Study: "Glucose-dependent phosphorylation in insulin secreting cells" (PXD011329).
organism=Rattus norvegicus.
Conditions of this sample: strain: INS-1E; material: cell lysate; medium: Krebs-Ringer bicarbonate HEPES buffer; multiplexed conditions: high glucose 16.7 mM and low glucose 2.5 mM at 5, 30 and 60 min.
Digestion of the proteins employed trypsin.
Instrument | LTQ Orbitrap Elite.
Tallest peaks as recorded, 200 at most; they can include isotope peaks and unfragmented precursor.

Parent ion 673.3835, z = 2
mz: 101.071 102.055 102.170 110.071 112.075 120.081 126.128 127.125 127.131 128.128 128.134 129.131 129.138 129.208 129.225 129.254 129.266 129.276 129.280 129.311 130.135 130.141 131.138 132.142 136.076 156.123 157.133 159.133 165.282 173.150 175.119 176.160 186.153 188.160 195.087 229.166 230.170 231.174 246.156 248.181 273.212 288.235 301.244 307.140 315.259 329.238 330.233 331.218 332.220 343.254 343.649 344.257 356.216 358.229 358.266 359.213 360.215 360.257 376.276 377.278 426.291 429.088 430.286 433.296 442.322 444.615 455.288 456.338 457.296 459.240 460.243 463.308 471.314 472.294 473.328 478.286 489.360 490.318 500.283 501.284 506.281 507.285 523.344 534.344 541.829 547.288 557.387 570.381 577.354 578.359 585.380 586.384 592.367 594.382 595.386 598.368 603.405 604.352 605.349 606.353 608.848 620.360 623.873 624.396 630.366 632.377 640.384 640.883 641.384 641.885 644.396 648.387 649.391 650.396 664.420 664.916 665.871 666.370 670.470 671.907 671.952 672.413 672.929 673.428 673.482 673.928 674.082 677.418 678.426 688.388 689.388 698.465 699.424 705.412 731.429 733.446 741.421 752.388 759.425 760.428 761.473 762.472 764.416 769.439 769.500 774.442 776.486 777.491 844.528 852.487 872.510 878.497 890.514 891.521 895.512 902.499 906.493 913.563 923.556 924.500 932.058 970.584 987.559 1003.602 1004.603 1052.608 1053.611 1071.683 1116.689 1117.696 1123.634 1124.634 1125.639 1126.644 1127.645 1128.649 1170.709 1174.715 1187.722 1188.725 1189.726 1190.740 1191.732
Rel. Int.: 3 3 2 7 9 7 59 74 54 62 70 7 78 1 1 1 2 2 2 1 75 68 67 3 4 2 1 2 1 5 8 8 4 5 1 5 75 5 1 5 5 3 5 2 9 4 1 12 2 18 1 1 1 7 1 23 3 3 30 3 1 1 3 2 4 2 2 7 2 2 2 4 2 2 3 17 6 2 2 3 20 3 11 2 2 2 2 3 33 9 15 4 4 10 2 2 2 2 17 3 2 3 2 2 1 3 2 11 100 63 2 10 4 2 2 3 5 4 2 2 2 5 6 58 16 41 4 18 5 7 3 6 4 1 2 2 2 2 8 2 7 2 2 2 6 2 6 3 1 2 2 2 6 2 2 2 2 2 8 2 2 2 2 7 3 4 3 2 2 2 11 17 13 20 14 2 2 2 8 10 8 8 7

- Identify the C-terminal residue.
  Lysine, symbol K.

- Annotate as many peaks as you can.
  376.276 y_1 +K[TMT6plex]; 523.344 y_2 +F; 594.382 y_3 +A; 741.421 y_4 +M[Oxidation]; 987.559 y_6 +FV; 359.213 b_1 +[TMT6plex]-E; 506.281 b_2 +F; 605.349 b_3 +V; 752.388 b_4 +M[Oxidation]; 358.266 y_1-18; 677.418 y_4-64; 776.486 y_5-64; 923.556 y_6-64; 688.388 b_4-64; 759.425 b_5-64; 906.493 b_6-64; 331.218 a_1; 478.286 a_2; 577.354 a_3; 641.384 precursor-64(2+); 102.055 Imm-E; 120.081 Imm-F; 230.170 intact tag; 126.128 reporter; 127.125 reporter; 127.131 reporter; 128.128 reporter; 128.134 reporter; 129.131 reporter; 129.138 reporter; 130.135 reporter; 130.141 reporter; 131.138 reporter; 132.142 reporter isotope; 231.174 intact tag isotope; 332.220 a_1 isotope; 360.215 b_1 isotope; 377.278 y_1 isotope; 507.285 b_2 isotope; 578.359 a_3 isotope; 595.386 y_3 isotope; 606.353 b_3 isotope; 641.885 precursor-64(2+) isotope; 678.426 y_4-64 isotope; 689.388 b_4-64 isotope; 760.428 b_5-64 isotope; 777.491 y_5-64 isotope

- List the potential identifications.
  [TMT6plex]-EFVM[Oxidation]AFK[TMT6plex]
Estimated probability: 99%

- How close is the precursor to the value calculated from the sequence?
  Calculation gives m/z 673.3831, hence an error of +0.5 ppm.

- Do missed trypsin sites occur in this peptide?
  Missed sites: 0.

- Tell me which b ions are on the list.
  b1, b2, b3 and b4.